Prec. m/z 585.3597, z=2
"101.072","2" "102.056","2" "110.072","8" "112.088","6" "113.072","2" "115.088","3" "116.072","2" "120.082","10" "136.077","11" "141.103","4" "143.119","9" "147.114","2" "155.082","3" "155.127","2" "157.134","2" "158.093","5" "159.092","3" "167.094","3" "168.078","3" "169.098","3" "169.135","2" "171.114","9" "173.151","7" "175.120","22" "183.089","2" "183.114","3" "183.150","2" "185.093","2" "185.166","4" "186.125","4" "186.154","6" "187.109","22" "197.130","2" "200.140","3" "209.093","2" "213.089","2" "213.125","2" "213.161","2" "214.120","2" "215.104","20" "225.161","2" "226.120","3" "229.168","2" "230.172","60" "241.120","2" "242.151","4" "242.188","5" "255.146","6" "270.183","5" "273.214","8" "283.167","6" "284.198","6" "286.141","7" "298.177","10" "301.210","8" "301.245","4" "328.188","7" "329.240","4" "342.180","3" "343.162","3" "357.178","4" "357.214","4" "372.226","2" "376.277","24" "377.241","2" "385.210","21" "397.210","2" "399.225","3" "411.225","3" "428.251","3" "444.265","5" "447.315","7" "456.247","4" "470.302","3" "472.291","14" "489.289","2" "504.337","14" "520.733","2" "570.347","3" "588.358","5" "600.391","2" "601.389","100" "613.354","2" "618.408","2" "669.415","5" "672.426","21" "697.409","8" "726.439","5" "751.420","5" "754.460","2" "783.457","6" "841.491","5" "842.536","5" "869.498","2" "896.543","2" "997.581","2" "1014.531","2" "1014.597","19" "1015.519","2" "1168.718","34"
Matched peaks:
a2	187.109
b2	215.104
internal APG	226.120
whole tag	230.172
internal GLA	242.151
internal VIG	270.183
internal IGL	284.198
b3	328.188
a4	357.214
y1	376.277
b4	385.210
y2	447.315
y3	504.337
y4	601.389
y5	672.426
y7	842.536
Top candidate: DVIGLAPGAK(tmt) - 99%
Formula: C50[13C]4H93N12[15N]O15; Precursor mass error: +2.5 ppm; Neutral mass: 1168.705 Da; Residues whose order the peaks leave open: D1-V2

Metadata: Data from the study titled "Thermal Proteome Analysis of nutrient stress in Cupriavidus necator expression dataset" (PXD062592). The sample analysed here came from Cupriavidus necator H16. Recorded for this sample: strain: H16; material: cells. The digestion used trypsin. Measured on Q Exactive. Charge deconvolution was applied to those fragments whose charge was readable.